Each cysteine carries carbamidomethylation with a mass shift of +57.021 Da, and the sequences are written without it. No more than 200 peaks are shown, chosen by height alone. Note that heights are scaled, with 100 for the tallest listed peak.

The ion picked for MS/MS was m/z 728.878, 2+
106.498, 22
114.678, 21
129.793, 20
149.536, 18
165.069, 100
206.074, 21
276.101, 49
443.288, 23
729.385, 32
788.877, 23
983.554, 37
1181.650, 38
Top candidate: M[Oxidation]QPTPIDLQLER
Reliability: 60%
Other candidates: none in contention
Measured neutral mass: 1455.741 Da
Peak assignments:
276.101  b2
983.554  y8
1181.650  y10

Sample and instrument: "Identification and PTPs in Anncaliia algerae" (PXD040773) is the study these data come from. The sample originates from Anncaliia algerae. Digested with trypsin. Fragment spectra were generated by HCD and measured on Q Exactive HF.